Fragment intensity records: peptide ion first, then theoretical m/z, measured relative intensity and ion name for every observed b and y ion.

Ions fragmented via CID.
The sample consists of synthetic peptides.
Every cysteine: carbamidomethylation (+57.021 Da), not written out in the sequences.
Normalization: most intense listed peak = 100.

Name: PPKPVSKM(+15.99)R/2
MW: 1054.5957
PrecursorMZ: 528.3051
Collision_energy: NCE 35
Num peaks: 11
323.21 10 b3
367.20 14 y6^2
431.25 29 y7^2
450.25 100 y3
479.78 29 y8^2
519.33 44 b5
733.40 55 y6
734.46 16 b7
861.50 7 y7
881.49 3 b8
958.55 2 y8

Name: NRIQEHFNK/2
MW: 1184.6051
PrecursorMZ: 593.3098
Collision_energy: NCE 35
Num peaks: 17
261.16 24 y2
271.15 9 b2
384.24 7 b3
389.70 22 b6^2
408.22 28 y3
463.24 39 b7^2
512.29 33 b4
520.26 100 b8^2
536.29 4 y8^2
545.28 41 y4
641.34 50 b5
674.33 11 y5
778.40 65 b6
802.38 4 y6
915.47 9 y7
925.46 54 b7
1039.51 11 b8

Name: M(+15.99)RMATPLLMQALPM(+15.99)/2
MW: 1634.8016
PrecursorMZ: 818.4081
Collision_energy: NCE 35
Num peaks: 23
263.11 32 y2
376.19 7 y3
409.21 1 b7^2
435.18 2 b3
447.23 2 y4
465.75 1 b8^2
506.22 4 b4
531.27 2 b9^2
575.29 6 y5
595.30 2 b10^2
607.27 16 b5
630.82 22 b11^2
687.36 23 b12^2
706.33 7 y6
735.89 4 b13^2
744.89 2 y13^2
930.49 11 b8
1029.55 14 y9
1061.53 13 b9
1130.59 3 y10
1189.59 6 b10
1260.63 8 b11
1373.71 100 b12

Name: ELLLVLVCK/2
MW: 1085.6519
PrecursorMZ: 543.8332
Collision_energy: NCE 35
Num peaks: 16
243.13 8 b2
307.14 10 y2
356.22 8 b3
366.23 1 y6^2
406.21 21 y3
422.77 23 y7^2
469.30 8 b4
479.31 6 y8^2
519.30 100 y4
568.37 11 b5
618.36 52 y5
681.45 6 b6
731.45 23 y6
780.52 4 b7
844.53 16 y7
940.55 2 b8

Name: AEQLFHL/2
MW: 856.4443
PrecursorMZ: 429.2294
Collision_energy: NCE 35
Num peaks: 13
132.10 2 y1
201.09 46 b2
265.16 1 y4^2
269.16 14 y2
329.15 51 b3
363.68 14 b6^2
393.71 6 y6^2
416.23 35 y3
442.23 14 b4
529.31 39 y4
589.30 6 b5
657.37 100 y5
726.36 13 b6

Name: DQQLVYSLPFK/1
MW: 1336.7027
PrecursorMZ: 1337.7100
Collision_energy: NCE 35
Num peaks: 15
391.23 31 y3
485.24 43 b4
504.32 48 y4
584.30 52 b5
591.35 72 y5
747.37 22 b6
754.41 100 y6
834.40 42 b7
853.48 31 y7
947.48 40 b8
966.57 15 y8
1044.54 9 b9
1094.62 9 y9
1191.60 8 b10
1222.68 23 y10

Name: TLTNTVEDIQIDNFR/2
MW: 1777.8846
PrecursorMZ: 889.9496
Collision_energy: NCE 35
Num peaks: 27
430.23 6 b4
436.23 18 y3
453.25 6 y7^2
510.76 12 y8^2
531.28 18 b5
551.26 65 y4
630.35 24 b6
664.34 53 y5
675.34 6 y11^2
732.36 18 y12^2
759.39 24 b7
782.88 59 y13^2
792.40 71 y6
839.43 24 y14^2
874.42 59 b8
905.48 24 y7
987.50 24 b9
1020.51 41 y8
1115.56 18 b10
1149.55 100 y9
1228.64 24 b11
1248.62 35 y10
1343.67 12 b12
1349.67 18 y11
1457.71 6 b13
1463.71 12 y12
1604.78 12 b14

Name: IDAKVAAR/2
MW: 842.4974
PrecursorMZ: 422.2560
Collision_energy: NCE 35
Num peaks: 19
175.12 8 y1
229.12 11 b2
246.16 2 y2
264.16 1 b5^2
272.68 5 y5^2
299.68 4 b6^2
300.16 5 b3
308.20 100 y6^2
317.19 21 y3
335.20 1 b7^2
365.71 33 y7^2
416.26 66 y4
428.25 2 b4
527.32 6 b5
544.36 13 y5
598.36 2 b6
615.39 18 y6
669.39 2 b7
730.42 5 y7

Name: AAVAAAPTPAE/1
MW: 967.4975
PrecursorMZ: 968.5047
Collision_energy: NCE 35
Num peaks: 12
316.15 22 y3
384.22 6 b5
455.26 23 b6
514.25 100 y5
552.31 4 b7
585.29 29 y6
653.36 45 b8
656.33 12 y7
727.36 12 y8
750.41 4 b9
821.45 41 b10
826.43 8 y9

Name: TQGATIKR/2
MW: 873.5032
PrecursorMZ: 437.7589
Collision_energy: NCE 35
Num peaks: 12
175.12 6 y1
230.11 27 b2
287.14 5 b3
303.21 3 y2
323.21 9 y6^2
358.17 2 b4
387.24 9 y7^2
416.30 8 y3
517.35 12 y4
572.30 1 b6
588.38 7 y5
645.40 100 y6

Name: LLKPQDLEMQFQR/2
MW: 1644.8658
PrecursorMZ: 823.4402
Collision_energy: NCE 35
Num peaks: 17
450.25 3 y3
578.30 3 y4
646.31 12 y10^2
695.41 9 b6
709.35 8 y5
710.36 57 y11^2
766.90 4 y12^2
808.49 3 b7
838.39 6 y6
937.54 3 b8
951.47 15 y7
1066.50 6 y8
1068.58 2 b9
1194.56 2 y9
1196.63 2 b10
1291.61 100 y10
1471.76 1 b12

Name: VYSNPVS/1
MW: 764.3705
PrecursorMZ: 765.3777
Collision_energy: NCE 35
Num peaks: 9
263.14 16 b2
302.17 60 y3
350.17 2 b3
416.21 12 y4
464.21 49 b4
503.25 23 y5
561.27 15 b5
660.34 100 b6
666.31 4 y6

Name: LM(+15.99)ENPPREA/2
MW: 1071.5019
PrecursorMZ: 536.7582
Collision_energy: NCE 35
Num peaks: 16
219.10 1 y2
261.13 23 b2
375.20 6 y3
390.17 14 b3
406.70 3 y7^2
427.71 4 b7^2
472.25 14 y4
480.22 15 y8^2
492.23 66 b8^2
504.21 61 b4
569.30 100 y5
601.27 4 b5
683.35 24 y6
698.32 2 b6
812.39 53 y7
854.42 5 b7

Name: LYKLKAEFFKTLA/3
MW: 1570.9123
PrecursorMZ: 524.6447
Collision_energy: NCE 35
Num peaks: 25
203.14 1 y2
277.15 6 b2
359.24 1 b6^2
363.71 1 y6^2
405.25 2 b3
423.76 4 b7^2
432.28 9 y4
497.29 6 b8^2
518.33 4 b4
570.83 3 b9^2
579.35 8 y5
584.34 22 y10^2
634.87 17 b10^2
646.43 2 b5
648.39 100 y11^2
685.40 13 b11^2
717.47 3 b6
726.42 7 y6
729.92 28 y12^2
741.94 5 b12^2
846.51 1 b7
855.46 1 y7
926.50 3 y8
993.58 2 b8
1140.65 1 b9